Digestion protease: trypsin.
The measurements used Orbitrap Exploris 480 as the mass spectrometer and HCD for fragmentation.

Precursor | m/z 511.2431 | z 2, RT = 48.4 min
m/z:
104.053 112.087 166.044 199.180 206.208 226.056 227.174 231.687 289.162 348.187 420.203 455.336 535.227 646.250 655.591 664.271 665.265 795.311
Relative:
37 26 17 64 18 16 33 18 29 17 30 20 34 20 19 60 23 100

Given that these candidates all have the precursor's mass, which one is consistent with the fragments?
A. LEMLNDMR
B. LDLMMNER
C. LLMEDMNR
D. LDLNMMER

Result: C, LLMEDMNR.

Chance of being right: 99%
Marked peaks:
imm. M	104.053
imm. R-NH3	112.087
a2	199.180
b2	227.174
y2	289.162
y3	420.203
y4	535.227
y5-H2O	646.250
y5	664.271
y6	795.311